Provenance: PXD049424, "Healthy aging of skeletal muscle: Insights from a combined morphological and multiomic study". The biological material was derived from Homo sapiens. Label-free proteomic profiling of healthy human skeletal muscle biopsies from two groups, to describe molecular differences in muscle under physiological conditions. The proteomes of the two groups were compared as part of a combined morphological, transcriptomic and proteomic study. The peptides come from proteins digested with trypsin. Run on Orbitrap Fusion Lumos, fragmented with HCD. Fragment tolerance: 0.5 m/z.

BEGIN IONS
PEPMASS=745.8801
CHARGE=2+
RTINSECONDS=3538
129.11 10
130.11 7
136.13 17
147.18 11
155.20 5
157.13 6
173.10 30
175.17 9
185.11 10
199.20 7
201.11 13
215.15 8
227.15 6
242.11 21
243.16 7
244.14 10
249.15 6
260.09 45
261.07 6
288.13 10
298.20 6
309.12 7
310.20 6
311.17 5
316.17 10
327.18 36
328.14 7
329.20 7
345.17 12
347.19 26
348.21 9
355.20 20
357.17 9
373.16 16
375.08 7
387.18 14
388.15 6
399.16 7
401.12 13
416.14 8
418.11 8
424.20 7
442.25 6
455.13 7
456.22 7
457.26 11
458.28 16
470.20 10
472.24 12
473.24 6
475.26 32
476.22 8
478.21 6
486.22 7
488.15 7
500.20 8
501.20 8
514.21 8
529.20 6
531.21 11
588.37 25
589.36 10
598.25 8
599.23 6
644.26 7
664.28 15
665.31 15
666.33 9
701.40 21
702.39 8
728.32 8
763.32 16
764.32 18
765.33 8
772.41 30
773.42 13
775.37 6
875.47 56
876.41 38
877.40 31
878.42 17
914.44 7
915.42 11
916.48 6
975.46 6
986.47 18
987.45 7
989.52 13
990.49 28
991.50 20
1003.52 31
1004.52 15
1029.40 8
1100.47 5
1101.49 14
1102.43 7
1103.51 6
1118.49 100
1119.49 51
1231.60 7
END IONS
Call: GDSIDQCALIQSIK, probability 0.99
Formula: C62H107N17O23S; Monoisotopic mass: 1489.7446 Da; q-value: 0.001; Species: Homo sapiens; Observed mass: 1489.746 Da
Fragment ions:
* 129.11 = y1-H2O
* 147.18 = y1
* 173.10 = b2
* 242.11 = y2-H2O or b3-H2O
* 260.09 = b3 or y2
* 345.17 = a4
* 347.19 = y3
* 355.20 = b4-H2O
* 373.16 = b4
* 457.26 = y4-H2O
* 458.28 = y4-NH3
* 470.20 = b5-H2O
* 475.26 = y4
* 476.22 = y4 M+1
* 488.15 = b5
* 588.37 = y5
* 589.36 = y5 M+1
* 598.25 = b6-H2O
* 701.40 = y6
* 702.39 = y6 M+1
* 772.41 = y7
* 773.42 = y7 M+1
* 875.47 = y8
* 876.41 = y8 M+1
* 986.47 = y9-NH3
* 987.45 = y9-NH3 M+1
* 1003.52 = y9
* 1004.52 = y9 M+1
* 1100.47 = y10-H2O
* 1101.49 = y10-NH3
* 1102.43 = y10-NH3 M+1
* 1118.49 = y10
* 1119.49 = y10 M+1